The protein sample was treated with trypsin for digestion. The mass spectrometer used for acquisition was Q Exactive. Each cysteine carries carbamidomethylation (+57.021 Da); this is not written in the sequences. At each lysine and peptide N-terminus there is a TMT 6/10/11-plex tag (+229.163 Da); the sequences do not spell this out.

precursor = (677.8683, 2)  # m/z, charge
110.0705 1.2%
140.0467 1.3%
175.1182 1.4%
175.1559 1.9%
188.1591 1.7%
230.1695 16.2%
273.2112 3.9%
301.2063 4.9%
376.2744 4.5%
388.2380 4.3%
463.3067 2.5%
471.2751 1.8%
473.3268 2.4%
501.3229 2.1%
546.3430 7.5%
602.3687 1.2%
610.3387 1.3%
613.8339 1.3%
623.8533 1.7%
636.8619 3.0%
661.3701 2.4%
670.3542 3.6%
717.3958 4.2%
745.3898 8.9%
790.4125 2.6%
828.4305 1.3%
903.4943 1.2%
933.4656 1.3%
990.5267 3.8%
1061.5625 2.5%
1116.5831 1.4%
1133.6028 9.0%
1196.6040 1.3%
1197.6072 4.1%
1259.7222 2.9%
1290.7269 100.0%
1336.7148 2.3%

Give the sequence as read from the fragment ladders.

In neutral form, the 2+ precursor at m/z 677.8683 has a mass of 1353.722 Da.

y series from the C-terminal end, starting value H2O + H+ (19.018):
y1 376.2744: +357.2566 = K(+229.16)
y2 463.3067: +87.0323 = S
y3 610.3387: +147.0320 = M(+15.99)
The gap from the last y ion to the whole peptide (MH+) is 744.39, which corresponds to an unread stretch

Starting from a proton (1.007), the b series reads from the N-terminus:
b1 301.2063: +300.1990 = A with the terminal +229.16
b2 388.2380: +87.0317 = S
b3 501.3229: +113.0849 = L/I
b5 745.3898: +244.0669 = a gap that could be D + E
The gap from the last b ion to the whole peptide (MH+, less water) is 591.33, which corresponds to an unread stretch

These steps get as far as ASL{244.0669}M(+15.99)SK, leaving the gaps open. I and L are not distinguished.

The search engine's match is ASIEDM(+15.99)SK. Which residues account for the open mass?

244.0669 = ED (calculated 244.070)
Total: 1353.722 Da calculated, 1353.722 Da from the precursor.

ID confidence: 99%
Annotated peaks: {"376.2744": "y1", "463.3067": "y2", "610.3387": "y3", "301.2063": "b1", "388.2380": "b2", "501.3229": "b3", "745.3898": "b5", "546.3430": "y3-CH4SO", "661.3701": "y4-CH4SO", "790.4125": "y5-CH4SO", "903.4943": "y6-CH4SO", "990.5267": "y7-CH4SO", "828.4305": "b6-CH4SO", "273.2112": "a1", "473.3268": "a3", "717.3958": "a5", "230.1695": "whole tag"}